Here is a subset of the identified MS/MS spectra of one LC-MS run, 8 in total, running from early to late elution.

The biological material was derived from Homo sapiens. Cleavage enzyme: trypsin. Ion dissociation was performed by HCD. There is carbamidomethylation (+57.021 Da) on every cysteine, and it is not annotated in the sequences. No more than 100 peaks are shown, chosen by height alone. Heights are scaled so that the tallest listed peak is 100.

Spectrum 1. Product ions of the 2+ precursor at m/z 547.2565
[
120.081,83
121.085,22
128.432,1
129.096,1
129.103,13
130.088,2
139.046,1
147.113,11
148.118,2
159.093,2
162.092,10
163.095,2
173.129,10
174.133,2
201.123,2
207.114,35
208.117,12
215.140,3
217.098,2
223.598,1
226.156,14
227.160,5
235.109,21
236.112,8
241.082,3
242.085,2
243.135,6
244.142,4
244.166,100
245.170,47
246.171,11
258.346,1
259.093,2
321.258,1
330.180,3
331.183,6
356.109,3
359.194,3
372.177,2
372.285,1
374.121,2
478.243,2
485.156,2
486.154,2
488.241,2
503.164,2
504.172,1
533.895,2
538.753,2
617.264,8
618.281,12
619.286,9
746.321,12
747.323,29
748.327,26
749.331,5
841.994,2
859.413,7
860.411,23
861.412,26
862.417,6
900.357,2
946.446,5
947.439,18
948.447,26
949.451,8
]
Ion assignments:
| m/z | ion |
|---|---|
| 244.166 | y2 |
| 120.081 | F immonium |
| 207.114 | a2 |
| 121.085 | F immonium iso1 |
| 235.109 | b2 |
| 226.156 | y2-H2O |
| 129.103 | y1-H2O |
| 208.117 | a2 iso1 |
| 746.321 | y6 |
| 147.113 | y1 |
| 173.129 | internal SI-CO |
| 236.112 | b2 iso1 |
| 859.413 | y7 |
| 243.135 | internal IE |
| 227.160 | y2-H2O iso1 |
| 946.446 | y8 |
| 356.109 | internal EED-H2O |
| 215.140 | internal IE-CO |
| 330.180 | b3-H2O |
| 241.082 | internal EE-H2O |
| 359.194 | y3 |
| 174.133 | internal SI-CO iso1 |
| 374.121 | internal EED |
| 488.241 | y4 |
| 259.093 | internal EE |
| 148.118 | y1 iso1 |
| 503.164 | internal EEED |
| 217.098 | b2-H2O |
| 372.177 | internal IEE |
| 538.753 | precursor-NH3^2 |
| 201.123 | internal SI |
| 130.088 | y1-NH3 |
| 504.172 | internal EEED iso1 |
First choice: FSIEEEDPK [very high]
Formula: C48H72N10O19
Bond coverage: 7 of 8
Measured neutral mass: 1092.498 Da

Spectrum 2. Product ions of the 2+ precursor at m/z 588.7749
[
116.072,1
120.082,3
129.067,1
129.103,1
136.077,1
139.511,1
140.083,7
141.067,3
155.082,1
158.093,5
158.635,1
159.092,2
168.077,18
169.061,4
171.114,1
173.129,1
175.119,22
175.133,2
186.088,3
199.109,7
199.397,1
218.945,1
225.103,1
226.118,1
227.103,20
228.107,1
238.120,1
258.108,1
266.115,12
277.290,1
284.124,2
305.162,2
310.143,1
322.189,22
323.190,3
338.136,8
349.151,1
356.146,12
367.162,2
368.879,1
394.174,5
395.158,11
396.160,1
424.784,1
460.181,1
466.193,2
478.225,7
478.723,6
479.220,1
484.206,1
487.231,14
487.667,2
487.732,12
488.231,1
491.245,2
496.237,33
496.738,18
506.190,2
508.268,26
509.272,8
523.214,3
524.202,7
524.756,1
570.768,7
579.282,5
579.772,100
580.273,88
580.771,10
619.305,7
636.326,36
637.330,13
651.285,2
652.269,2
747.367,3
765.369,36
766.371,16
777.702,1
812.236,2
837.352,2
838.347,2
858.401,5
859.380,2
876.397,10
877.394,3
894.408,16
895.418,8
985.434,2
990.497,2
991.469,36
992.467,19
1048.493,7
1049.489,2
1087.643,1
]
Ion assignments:
| m/z | ion |
|---|---|
| 579.772 | precursor-H2O^2 |
| 580.273 | precursor-H2O^2 iso1 |
| 991.469 | y7 |
| 765.369 | y5 |
| 636.326 | y4 |
| 496.237 | y7^2 |
| 508.268 | y3 |
| 175.119 | y1 |
| 322.189 | y2 |
| 227.103 | internal PQ(+0.98) |
| 992.467 | y7 iso1 |
| 168.077 | b2-H2O |
| 496.738 | y7^2 iso1 |
| 894.408 | y6 |
| 766.371 | y5 iso1 |
| 487.231 | y7-H2O^2 |
| 637.330 | y4 iso1 |
| 266.115 | b3-NH3 |
| 356.146 | internal PQ(+0.98)E |
| 487.732 | y7-H2O^2 iso1 |
| 395.158 | b4-NH3 |
| 580.771 | precursor-H2O^2 iso2 |
| 876.397 | y6-H2O |
| 338.136 | internal PQ(+0.98)E-H2O |
| 895.418 | y6 iso1 |
| 509.272 | y3 iso1 |
| 1048.493 | y8 |
| 619.305 | y4-NH3 |
| 524.202 | b5-NH3 |
| 199.109 | internal PQ(+0.98)-CO |
| 394.174 | b4-H2O |
| 158.093 | a2 |
| 169.061 | b2-NH3 |
| 523.214 | b5-H2O |
| 186.088 | b2 |
| 120.082 | F immonium |
| 323.190 | y2 iso1 |
| 877.394 | y6-H2O iso1 |
| 838.347 | b7-NH3 |
| 284.124 | internal GPQ(+0.98) |
| 305.162 | y2-NH3 |
| 837.352 | b7-H2O |
| 1049.489 | y8 iso1 |
| 491.245 | y3-NH3 |
| 159.092 | W immonium |
| 488.231 | y7-H2O^2 iso2 |
| 396.160 | b4-NH3 iso1 |
| 484.206 | internal PQ(+0.98)EQ |
| 155.082 | internal GP |
| 258.108 | internal EQ |
| 228.107 | internal PQ(+0.98) iso1 |
First choice: QGPQ(+0.98)EQWFR [very high]
Formula: C53H73N15O16
Bond coverage: 8 of 8
Measured neutral mass: 1175.535 Da

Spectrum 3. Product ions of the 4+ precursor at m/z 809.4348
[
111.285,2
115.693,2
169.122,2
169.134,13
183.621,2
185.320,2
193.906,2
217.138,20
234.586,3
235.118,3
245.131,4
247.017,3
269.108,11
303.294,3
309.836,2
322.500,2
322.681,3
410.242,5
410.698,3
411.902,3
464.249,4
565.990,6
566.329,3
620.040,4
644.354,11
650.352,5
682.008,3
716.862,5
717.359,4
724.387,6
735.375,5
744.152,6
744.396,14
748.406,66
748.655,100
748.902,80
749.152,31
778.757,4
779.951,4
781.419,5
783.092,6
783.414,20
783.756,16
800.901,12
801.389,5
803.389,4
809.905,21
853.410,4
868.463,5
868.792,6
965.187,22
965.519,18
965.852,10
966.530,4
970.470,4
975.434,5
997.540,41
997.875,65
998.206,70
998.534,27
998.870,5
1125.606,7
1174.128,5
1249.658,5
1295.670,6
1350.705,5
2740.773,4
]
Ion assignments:
| m/z | ion |
|---|---|
| 748.655 | y26^4 iso1 |
| 748.902 | y26^4 iso2 |
| 998.206 | y26^3 iso2 |
| 748.406 | y26^4 |
| 997.875 | y26^3 iso1 |
| 997.540 | y26^3 |
| 749.152 | y26^4 iso3 |
| 998.534 | y26^3 iso3 |
| 965.187 | y25^3 |
| 217.138 | a2 |
| 965.519 | y25^3 iso1 |
| 644.354 | internal PPSKPH |
| 965.852 | y25^3 iso2 |
| 1125.606 | y19^2 |
| 1295.670 | y10 |
| 783.092 | y20^3 |
| 1174.128 | y20^2 |
| 410.242 | internal PPSK |
| 716.862 | y11^2 |
| 853.410 | y6 |
| 717.359 | y11^2 iso1 |
| 245.131 | b2 |
First choice: IMPPSKPHPPVVGKVTHHSIELYWDLEK [high]
Formula: C151H232N38O39S
Bond coverage: 7 of 27
Measured neutral mass: 3233.710 Da

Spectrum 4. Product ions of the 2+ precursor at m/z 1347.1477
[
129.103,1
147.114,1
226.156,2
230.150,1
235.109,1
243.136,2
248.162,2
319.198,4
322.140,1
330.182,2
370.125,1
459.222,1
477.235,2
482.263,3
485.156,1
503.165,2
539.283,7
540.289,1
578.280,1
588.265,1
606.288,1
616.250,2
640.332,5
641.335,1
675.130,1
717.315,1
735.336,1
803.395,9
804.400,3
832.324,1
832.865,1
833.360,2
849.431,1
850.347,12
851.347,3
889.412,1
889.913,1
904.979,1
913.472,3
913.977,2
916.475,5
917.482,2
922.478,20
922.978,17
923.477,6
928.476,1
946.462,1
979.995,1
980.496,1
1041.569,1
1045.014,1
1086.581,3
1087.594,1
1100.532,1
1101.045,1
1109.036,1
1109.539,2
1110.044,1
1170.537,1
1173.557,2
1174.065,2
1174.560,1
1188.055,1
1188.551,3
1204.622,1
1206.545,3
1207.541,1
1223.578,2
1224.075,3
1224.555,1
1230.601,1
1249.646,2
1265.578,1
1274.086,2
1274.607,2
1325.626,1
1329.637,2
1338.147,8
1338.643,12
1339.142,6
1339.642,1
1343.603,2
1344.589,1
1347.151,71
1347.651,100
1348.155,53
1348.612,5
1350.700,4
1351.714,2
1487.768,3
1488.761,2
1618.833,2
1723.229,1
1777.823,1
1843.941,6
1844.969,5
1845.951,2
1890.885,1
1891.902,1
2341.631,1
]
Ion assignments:
| m/z | ion |
|---|---|
| 1347.651 | precursor^2 iso1 |
| 1347.151 | precursor^2 |
| 1348.155 | precursor^2 iso2 |
| 922.478 | y16^2 |
| 922.978 | y16^2 iso1 |
| 850.347 | b7 |
| 1338.643 | precursor-H2O^2 iso1 |
| 803.395 | y7 |
| 1338.147 | precursor-H2O^2 |
| 539.283 | y5 |
| 923.477 | y16^2 iso2 |
| 1843.941 | y16 |
| 1339.142 | precursor-H2O^2 iso2 |
| 916.475 | y8 |
| 640.332 | y6 |
| 319.198 | y3 |
| 1350.700 | y12 |
| 851.347 | b7 iso1 |
| 1086.581 | y10 |
| 804.400 | y7 iso1 |
| 1487.768 | y13 |
| 1188.551 | b10-H2O |
| 1206.545 | b10 |
| 482.263 | y4 |
| 913.472 | y16-H2O^2 |
| 1224.075 | b21^2 iso1 |
| 917.482 | y8 iso1 |
| 226.156 | internal PK |
| 330.182 | b3-H2O |
| 248.162 | y2 |
| 1488.761 | y13 iso1 |
| 477.235 | b4 |
| 1249.646 | y11 |
| 1343.603 | b11 |
| 1223.578 | b21^2 |
| 1274.086 | b22^2 |
| 1173.557 | y20^2 |
| 503.165 | internal EEED |
| 1174.065 | y20^2 iso1 |
| 1351.714 | y12 iso1 |
| 913.977 | y16-H2O^2 iso1 |
| 243.136 | internal IE |
| 980.496 | y17^2 iso1 |
| 1890.885 | b16 |
| 606.288 | b5 |
| 889.412 | b15^2 |
| 641.335 | y6 iso1 |
| 1100.532 | y19-NH3^2 |
| 540.289 | y5 iso1 |
| 1777.823 | b15 |
| 1174.560 | y20^2 iso2 |
| 235.109 | b2 |
| 588.265 | b5-H2O |
| 129.103 | y1-H2O |
| 979.995 | y17^2 |
| 832.324 | b7-H2O |
| 889.913 | b15^2 iso1 |
| 1109.036 | y19^2 |
| 322.140 | internal TYG |
| 1265.578 | b22-NH3^2 |
| 1891.902 | b16 iso1 |
| 717.315 | b6-H2O |
| 832.865 | b14^2 |
| 1339.642 | precursor-H2O^2 iso3 |
| 1207.541 | b10 iso1 |
| 735.336 | b6 |
| 230.150 | y2-H2O |
| 578.280 | a5 |
| 459.222 | b4-H2O |
| 1188.055 | b20^2 |
| 147.114 | y1 |
First choice: FSIEEEDPKMHTYGIIYTGYATK [very high]
Formula: C123H181N27O39S
Bond coverage: 19 of 22
Measured neutral mass: 2692.281 Da

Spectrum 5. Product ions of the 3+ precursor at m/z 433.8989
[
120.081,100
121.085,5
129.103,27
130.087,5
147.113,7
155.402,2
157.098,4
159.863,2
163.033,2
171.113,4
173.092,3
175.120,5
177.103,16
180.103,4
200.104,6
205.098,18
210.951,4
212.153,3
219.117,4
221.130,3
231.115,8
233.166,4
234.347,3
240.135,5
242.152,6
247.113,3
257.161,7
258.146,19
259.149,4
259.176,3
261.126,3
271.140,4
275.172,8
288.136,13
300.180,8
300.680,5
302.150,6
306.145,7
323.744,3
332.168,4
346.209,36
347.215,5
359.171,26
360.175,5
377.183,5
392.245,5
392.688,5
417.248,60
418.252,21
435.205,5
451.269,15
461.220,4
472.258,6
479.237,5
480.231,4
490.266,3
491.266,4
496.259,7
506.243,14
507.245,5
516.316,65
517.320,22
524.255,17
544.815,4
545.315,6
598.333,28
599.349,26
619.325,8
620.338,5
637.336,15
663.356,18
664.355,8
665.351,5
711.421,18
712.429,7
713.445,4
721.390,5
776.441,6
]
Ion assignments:
| m/z | ion |
|---|---|
| 120.081 | F immonium |
| 516.316 | y5 |
| 417.248 | y4 |
| 346.209 | y3 |
| 129.103 | y1-H2O |
| 599.349 | y6-CH4SO |
| 517.320 | y5 iso1 |
| 418.252 | y4 iso1 |
| 258.146 | y2-NH3 |
| 205.098 | b2 |
| 663.356 | y6 |
| 524.255 | b5 |
| 177.103 | a2 |
| 637.336 | b6 |
| 506.243 | b5-H2O |
| 288.136 | internal GFT-H2O |
| 619.325 | b6-H2O |
| 664.355 | y6 iso1 |
| 275.172 | y2 |
| 306.145 | internal GFT |
| 147.113 | y1 |
| 496.259 | a5 |
| 257.161 | y2-H2O |
| 200.104 | internal AQ |
| 242.152 | internal VAA |
| 776.441 | y7 |
| 130.087 | y1-NH3 |
| 507.245 | b5-H2O iso1 |
| 377.183 | internal GFTA |
| 121.085 | F immonium iso1 |
| 347.215 | y3 iso1 |
| 219.117 | internal M(+15.99)V-CO |
| 271.140 | internal AAQ |
| 259.149 | y2-NH3 iso1 |
| 171.113 | internal VA |
| 261.126 | internal LM(+15.99) |
| 173.092 | internal TA |
| 247.113 | internal M(+15.99)V |
First choice: FGFTALM(+15.99)VAAQK [very high]
Formula: C60H94N14O16S
Bond coverage: 8 of 11
Measured neutral mass: 1298.675 Da

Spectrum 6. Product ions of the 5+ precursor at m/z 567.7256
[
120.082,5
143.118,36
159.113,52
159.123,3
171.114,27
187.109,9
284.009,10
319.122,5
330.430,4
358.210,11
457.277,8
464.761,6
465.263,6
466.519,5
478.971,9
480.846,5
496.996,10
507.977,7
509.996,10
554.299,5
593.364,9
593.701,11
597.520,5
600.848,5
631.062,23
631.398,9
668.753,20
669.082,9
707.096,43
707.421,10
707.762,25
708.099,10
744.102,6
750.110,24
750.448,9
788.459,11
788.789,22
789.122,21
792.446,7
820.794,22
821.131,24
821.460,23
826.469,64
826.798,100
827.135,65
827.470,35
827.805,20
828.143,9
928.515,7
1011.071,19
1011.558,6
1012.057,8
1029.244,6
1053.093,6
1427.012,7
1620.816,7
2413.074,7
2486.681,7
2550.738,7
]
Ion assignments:
| m/z | ion |
|---|---|
| 826.798 | y22^3 iso1 |
| 827.135 | y22^3 iso2 |
| 826.469 | y22^3 |
| 159.113 | internal VS-CO |
| 707.096 | y19^3 |
| 143.118 | a2 |
| 827.470 | y22^3 iso3 |
| 171.114 | b2 |
| 750.110 | y20^3 |
| 631.062 | y17^3 |
| 788.789 | y21^3 iso1 |
| 789.122 | y21^3 iso2 |
| 668.753 | y18^3 |
| 788.459 | y21^3 |
| 593.701 | y16^3 iso1 |
| 358.210 | y3 |
| 187.109 | internal VS |
| 631.398 | y17^3 iso1 |
| 669.082 | y18^3 iso1 |
| 750.448 | y20^3 iso1 |
| 593.364 | y16^3 |
| 457.277 | y4 |
| 554.299 | y5-H2O |
First choice: AVSVNDEDLLVRILQGGRVKVDVPNK at M+1 [high]
Formula: C123H213N37O39
Bond coverage: 10 of 25
Measured neutral mass: 2833.592 Da (M+1 peak)

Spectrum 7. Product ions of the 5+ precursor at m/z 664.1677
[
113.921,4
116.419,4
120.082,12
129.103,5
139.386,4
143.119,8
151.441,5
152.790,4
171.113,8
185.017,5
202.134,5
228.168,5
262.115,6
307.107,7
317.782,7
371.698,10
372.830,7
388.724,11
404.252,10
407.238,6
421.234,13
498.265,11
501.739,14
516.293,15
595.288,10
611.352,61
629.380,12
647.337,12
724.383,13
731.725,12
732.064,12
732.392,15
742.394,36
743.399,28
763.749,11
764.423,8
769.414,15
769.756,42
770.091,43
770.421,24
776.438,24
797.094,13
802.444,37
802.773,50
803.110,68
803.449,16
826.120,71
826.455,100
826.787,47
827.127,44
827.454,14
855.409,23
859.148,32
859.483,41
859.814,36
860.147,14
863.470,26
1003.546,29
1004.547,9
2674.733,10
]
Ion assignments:
| m/z | ion |
|---|---|
| 826.455 | y23^3 iso1 |
| 826.120 | y23^3 |
| 803.110 | y22^3 iso2 |
| 611.352 | b6 |
| 802.773 | y22^3 iso1 |
| 826.787 | y23^3 iso2 |
| 827.127 | y23^3 iso3 |
| 859.483 | y24^3 iso1 |
| 802.444 | y22^3 |
| 742.394 | b7 |
| 859.814 | y24^3 iso2 |
| 859.148 | y24^3 |
| 1003.546 | y10 |
| 743.399 | b7 iso1 |
| 803.449 | y22^3 iso3 |
| 769.414 | y21^3 |
| 732.392 | y20^3 iso2 |
| 860.147 | y24^3 iso3 |
| 421.234 | b8^2 |
| 724.383 | b7-H2O |
| 732.064 | y20^3 iso1 |
| 647.337 | y7 |
| 731.725 | y20^3 |
| 498.265 | b5 |
| 371.698 | b7^2 |
| 404.252 | y4 |
| 1004.547 | y10 iso1 |
| 143.119 | internal VA-CO |
| 171.113 | internal VA |
| 129.103 | y1-H2O |
First choice: NGKTPLMVAVLNNHEELVQLLLDKGADASVK [high]
Formula: C145H246N40O46S
Bond coverage: 10 of 30
Measured neutral mass: 3315.802 Da

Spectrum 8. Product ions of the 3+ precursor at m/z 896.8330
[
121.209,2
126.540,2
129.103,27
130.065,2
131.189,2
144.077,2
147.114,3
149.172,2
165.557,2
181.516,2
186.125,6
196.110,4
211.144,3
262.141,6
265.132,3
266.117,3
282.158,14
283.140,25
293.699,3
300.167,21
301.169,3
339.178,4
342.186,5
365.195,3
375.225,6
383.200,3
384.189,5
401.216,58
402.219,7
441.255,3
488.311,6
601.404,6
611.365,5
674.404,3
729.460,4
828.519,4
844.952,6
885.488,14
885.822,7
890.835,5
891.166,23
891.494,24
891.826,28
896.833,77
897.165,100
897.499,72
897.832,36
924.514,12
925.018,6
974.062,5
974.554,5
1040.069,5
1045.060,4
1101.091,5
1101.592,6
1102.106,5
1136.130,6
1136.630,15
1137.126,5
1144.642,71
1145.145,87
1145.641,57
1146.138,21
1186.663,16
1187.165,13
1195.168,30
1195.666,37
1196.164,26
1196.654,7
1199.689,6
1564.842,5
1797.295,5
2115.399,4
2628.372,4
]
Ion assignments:
| m/z | ion |
|---|---|
| 897.165 | precursor^3 iso1 |
| 1145.145 | y20^2 iso1 |
| 896.833 | precursor^3 |
| 897.499 | precursor^3 iso2 |
| 1144.642 | y20^2 |
| 401.216 | b4 |
| 1145.641 | y20^2 iso2 |
| 1195.666 | y21^2 iso1 |
| 897.832 | precursor^3 iso3 |
| 1195.168 | y21^2 |
| 891.826 | precursor-NH3^3 iso2 |
| 129.103 | y1-H2O |
| 1196.164 | y21^2 iso2 |
| 283.140 | b3-NH3 |
| 891.494 | precursor-NH3^3 iso1 |
| 891.166 | precursor-NH3^3 |
| 1146.138 | y20^2 iso3 |
| 300.167 | b3 |
| 1186.663 | y21-NH3^2 |
| 1136.630 | y20-NH3^2 iso1 |
| 282.158 | b3-H2O |
| 1187.165 | y21-NH3^2 iso1 |
| 924.514 | y16^2 |
| 402.219 | b4 iso1 |
| 375.225 | y3 |
| 186.125 | internal GK |
| 1199.689 | y10 |
| 1101.592 | b20^2 iso1 |
| 262.141 | y2 |
| 488.311 | y4 |
| 1136.130 | y20-NH3^2 |
| 925.018 | y16^2 iso1 |
| 601.404 | y5 |
| 342.186 | internal PLM |
| 611.365 | b6 |
| 1101.091 | b20^2 |
| 384.189 | b4-NH3 |
| 1137.126 | y20-NH3^2 iso2 |
| 890.835 | precursor-H2O^3 |
| 1564.842 | y13 |
| 974.062 | y17^2 |
| 729.460 | y6 |
| 828.519 | y7 |
| 383.200 | b4-H2O |
| 441.255 | internal PLMV |
| 147.114 | y1 |
| 211.144 | internal PL |
| 301.169 | b3 iso1 |
| 144.077 | a2 |
First choice: NGKTPLMVAVLNNHEELVQLLLDK [very high]
Formula: C119H202N32O36S
Bond coverage: 14 of 23
Measured neutral mass: 2687.477 Da